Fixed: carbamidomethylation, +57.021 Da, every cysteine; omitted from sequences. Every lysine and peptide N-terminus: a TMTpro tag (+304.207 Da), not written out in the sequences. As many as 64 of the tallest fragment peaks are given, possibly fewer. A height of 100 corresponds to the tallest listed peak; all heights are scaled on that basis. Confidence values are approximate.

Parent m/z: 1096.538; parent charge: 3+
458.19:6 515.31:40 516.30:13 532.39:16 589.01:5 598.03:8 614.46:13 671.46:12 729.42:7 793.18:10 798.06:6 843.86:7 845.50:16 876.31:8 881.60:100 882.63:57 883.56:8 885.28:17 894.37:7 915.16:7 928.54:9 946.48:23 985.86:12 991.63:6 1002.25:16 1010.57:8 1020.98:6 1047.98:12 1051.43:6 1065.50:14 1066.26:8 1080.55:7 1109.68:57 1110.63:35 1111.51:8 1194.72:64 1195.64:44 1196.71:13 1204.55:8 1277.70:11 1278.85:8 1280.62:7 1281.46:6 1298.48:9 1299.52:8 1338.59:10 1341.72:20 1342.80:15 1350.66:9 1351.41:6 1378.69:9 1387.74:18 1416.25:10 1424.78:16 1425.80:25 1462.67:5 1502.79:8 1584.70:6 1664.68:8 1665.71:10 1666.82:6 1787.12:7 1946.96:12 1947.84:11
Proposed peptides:
  INPSETYPAFCTTCFPSEPGLVGPSVR 99%
Modifications: only the fixed ones
Elemental formula: C140[13C]7H224N34[15N]2O45S2
Calculated monoisotopic mass: 3286.5963 Da
Intensity explained: 67%
Source protein: Methionine--tRNA ligase, mitochondrial (MARS2, Q96GW9)
Position in protein: 415-441
Neutral mass: 3286.592 Da
Peak assignments: 458.19: y4; 515.31: y5; 516.30: y5 iso1; 532.39: b2; 598.03: y12²⁺; 614.46: y6; 671.46: y13²⁺; 793.18: y15-H2O²⁺ or b11²⁺; 845.50: b5; 881.60: y9; 882.63: y9 iso1; 928.54: b6-H2O; 946.48: b6; 1010.57: y10; 1047.98: b15²⁺; 1080.55: y11-NH3; 1109.68: b7; 1110.63: b7 iso1; 1194.72: y12; 1195.64: y12 iso1; 1204.55: b18²⁺; 1277.70: b9; 1278.85: b9 iso1; 1341.72: y13; 1342.80: y13 iso1; 1378.69: y25²⁺; 1424.78: b10; 1946.96: b14; 1947.84: b14 iso1

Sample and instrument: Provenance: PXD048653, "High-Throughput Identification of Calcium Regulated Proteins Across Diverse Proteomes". Sample organism: Homo sapiens. Conditions of this sample: strain: HEK293T; material: cell lysate, soluble fraction after heating; treatment: thermal gradient 42-62 °C (PISA); fraction: 3. Protease: trypsin. MS instrument: Orbitrap Eclipse | fragmentation: CID. Fragment m/z values are accurate only to about 0.5.